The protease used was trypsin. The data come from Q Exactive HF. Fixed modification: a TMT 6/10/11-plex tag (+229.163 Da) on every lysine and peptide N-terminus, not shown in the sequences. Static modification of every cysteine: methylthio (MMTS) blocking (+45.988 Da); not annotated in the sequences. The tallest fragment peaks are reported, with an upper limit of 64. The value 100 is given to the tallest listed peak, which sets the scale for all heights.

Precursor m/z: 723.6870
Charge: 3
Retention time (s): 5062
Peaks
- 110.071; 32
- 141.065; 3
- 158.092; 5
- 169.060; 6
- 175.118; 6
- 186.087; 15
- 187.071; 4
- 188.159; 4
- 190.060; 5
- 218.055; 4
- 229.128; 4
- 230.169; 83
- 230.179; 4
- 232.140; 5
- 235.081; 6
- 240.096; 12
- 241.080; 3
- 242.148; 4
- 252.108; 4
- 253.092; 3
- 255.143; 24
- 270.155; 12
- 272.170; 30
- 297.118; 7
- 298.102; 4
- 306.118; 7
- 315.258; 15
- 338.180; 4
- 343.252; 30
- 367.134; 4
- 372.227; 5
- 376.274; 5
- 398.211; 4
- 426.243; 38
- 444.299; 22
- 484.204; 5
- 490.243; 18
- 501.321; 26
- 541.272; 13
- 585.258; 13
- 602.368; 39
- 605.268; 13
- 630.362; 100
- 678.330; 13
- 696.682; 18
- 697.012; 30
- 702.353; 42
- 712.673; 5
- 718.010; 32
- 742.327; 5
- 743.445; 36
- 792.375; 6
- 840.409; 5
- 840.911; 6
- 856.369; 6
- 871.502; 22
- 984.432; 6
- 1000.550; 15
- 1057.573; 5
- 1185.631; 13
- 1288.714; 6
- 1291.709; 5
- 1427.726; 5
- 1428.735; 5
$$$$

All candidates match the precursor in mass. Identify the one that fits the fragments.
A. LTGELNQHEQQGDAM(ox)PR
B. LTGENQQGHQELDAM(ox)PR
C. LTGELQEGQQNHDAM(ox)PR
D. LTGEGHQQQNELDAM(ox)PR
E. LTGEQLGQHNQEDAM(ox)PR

Select C (LTGELQEGQQNHDAM(ox)PR). Ion matches (b and y): 10 for A, 9 for B, 19 for C, 9 for D and 10 for E.

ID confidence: almost certain, 99%
What each peak is:
  175.118 y1
  272.170 y2
  490.243 y4
  605.268 y5
  742.327 y6
  856.369 y7
  984.432 y8
  585.258 y10^2
  343.252 b1
  444.299 b2
  501.321 b3
  630.362 b4
  743.445 b5
  871.502 b6
  1000.550 b7
  1057.573 b8
  1185.631 b9
  1427.726 b11
  840.409 b13^2
  158.092 y1-17
  255.143 y2-17
  426.243 y4-64
  541.272 y5-64
  678.330 y6-64
  792.375 y7-64
  484.204 y8-17^2
  315.258 a1
  602.368 a4
  702.353 precursor-64^3
  718.010 precursor-17^3
  169.060 int(GE-18)
  186.087 int(GQ)
  187.071 int(GE)
  242.148 int(LQ)
  252.108 int(NH)
  253.092 int(HD)
  367.134 int(NHD)
  110.071 imm. H
  230.169 intact tag
  840.911 b13^2 isotope
  1428.735 b11 isotope